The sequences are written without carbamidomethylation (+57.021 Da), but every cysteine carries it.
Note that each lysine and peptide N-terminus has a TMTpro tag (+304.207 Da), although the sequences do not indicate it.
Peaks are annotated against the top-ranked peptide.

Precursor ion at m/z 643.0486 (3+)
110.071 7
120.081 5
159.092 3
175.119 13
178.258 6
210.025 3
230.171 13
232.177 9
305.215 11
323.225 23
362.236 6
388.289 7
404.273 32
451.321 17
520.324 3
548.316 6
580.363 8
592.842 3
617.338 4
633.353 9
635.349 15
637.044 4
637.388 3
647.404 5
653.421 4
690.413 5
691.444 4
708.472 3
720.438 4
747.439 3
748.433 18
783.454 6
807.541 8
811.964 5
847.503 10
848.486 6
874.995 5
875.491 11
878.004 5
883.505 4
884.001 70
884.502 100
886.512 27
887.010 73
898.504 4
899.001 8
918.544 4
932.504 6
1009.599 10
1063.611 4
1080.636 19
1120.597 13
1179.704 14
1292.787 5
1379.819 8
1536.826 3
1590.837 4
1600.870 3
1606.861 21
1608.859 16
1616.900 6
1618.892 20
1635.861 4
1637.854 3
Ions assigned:
ion	m/z
y(1) +R	175.119
y(3) +TK	708.472
y(4) +V	807.541
y(4)^2	404.273
y(6) +SD	1009.599
y(7) +A	1080.636
y(8) +V	1179.704
y(9) +I	1292.787
y(10) +S	1379.819
y(10)^2	690.413
y(11)^2 +W	783.454
b(1) +G	362.236
b(2) +W	548.316
b(3) +S	635.349
b(4) +I	748.433
b(5) +V	847.503
b(6) +A	918.544
b(8) +SD	1120.597
y(3)-NH3	691.444
y(7)-NH3	1063.611
b(3)-H2O	617.338
a(2)	520.324
a(4)	720.438
precursor-H2O^3	637.044
immonium W	159.092
tag ion	305.215
Matches: {"GWSIVASDVTKR": 0.99}
Mods: only the fixed ones | Molecular formula: C74[13C]14H145N19[15N]4O24 | Calculated mass: 1926.1184 Da | Mass error: +2.9 ppm | Explained intensity: 31% | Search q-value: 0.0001 | Protein's organism: Mus musculus | Residues the ladder does not order: S7-D8, T10-K11

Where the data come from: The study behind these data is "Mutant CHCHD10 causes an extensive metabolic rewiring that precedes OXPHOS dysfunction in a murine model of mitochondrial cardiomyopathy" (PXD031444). The sample was obtained from Mus musculus. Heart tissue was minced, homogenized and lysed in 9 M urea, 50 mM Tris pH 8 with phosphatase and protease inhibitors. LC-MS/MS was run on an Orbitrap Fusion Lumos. Conditions of this sample: material: heart. The digestion used trypsin. Spectra were recorded on Orbitrap Fusion Lumos using HCD fragmentation.